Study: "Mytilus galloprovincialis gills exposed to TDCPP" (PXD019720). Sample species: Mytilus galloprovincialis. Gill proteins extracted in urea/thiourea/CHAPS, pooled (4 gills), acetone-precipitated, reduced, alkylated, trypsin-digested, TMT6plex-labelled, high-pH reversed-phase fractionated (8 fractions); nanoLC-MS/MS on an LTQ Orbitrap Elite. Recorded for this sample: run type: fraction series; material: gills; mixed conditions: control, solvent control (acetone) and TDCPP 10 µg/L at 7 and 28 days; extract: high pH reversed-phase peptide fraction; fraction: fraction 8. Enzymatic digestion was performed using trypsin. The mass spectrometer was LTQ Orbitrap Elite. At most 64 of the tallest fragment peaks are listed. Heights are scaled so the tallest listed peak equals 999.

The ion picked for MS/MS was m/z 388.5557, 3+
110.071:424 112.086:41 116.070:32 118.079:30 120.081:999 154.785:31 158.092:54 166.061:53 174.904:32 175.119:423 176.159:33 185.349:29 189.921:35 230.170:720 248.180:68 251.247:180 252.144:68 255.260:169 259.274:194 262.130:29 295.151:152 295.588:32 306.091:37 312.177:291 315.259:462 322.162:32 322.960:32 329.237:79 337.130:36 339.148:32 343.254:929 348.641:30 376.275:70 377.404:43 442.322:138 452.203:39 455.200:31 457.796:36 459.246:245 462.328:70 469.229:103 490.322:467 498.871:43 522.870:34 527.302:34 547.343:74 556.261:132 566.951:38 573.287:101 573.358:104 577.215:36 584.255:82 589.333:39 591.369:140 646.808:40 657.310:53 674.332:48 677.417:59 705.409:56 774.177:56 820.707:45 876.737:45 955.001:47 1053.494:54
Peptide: [TMT6plex]-IFTNFHR
ID confidence: very strong, 99%
Molecular formula: C52[13C]4H83N14[15N]O12; Monoisotopic mass: 1162.6450 Da; Error: +0.2 ppm; Matched intensity: 71%; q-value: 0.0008; Protein's organism: Mytilus galloprovincialis; Order taken from the database: none
Peaks accounted for: [(175.119, "y1"), (312.177, "y2"), (459.246, "y3"), (573.287, "y4"), (674.332, "y5"), (343.254, "b1"), (490.322, "b2"), (591.369, "b3"), (705.409, "b4"), (158.092, "y1-NH3"), (295.151, "y2-NH3"), (556.261, "y4-NH3"), (657.310, "y5-NH3"), (573.358, "b3-H2O"), (315.259, "a1"), (462.328, "a2"), (677.417, "a4"), (110.071, "immonium H"), (112.086, "immonium R-NH3"), (120.081, "immonium F"), (230.170, "cleaved tag")]